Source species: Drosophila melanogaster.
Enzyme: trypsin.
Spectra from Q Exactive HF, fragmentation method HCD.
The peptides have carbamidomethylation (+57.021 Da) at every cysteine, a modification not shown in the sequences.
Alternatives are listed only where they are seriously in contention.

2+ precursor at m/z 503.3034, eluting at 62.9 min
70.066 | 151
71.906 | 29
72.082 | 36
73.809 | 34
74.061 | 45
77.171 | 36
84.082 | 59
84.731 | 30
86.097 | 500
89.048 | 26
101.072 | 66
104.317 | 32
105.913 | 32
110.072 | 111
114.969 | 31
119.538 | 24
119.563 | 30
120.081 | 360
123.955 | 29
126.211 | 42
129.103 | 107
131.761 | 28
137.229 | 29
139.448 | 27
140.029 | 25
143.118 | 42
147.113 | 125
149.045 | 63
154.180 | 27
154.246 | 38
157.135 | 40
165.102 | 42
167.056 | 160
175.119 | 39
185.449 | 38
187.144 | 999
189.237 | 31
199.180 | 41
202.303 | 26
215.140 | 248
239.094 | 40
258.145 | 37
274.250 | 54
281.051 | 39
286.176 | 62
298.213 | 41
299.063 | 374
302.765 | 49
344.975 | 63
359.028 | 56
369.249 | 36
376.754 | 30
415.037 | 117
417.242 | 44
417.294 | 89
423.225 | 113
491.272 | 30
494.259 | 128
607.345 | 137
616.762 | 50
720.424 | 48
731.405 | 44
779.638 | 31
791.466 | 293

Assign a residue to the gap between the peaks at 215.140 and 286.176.
It works out to 71.036, which fits alanine (A) (residue mass 71.037).

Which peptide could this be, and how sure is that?
TLALLAFEK, 99%

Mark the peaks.
- a1, 74.061
- immonium K-NH3, 84.082
- immonium L/I, 86.097
- immonium F, 120.081
- y1-H2O, 129.103
- y1, 147.113
- a2, 187.144
- b2, 215.140
- y2-H2O, 258.145
- b3, 286.176
- internal LAL, 298.213
- internal ALLA, 369.249
- y3, 423.225
- y4, 494.259
- y5, 607.345
- y6, 720.424
- y7, 791.466

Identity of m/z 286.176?
The identity of the m/z 286.176 peak is b3: the first 3 residues (TLA), charge 1+.

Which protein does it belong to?
Houki (Hou, Q9VWS1), residues 143 to 151.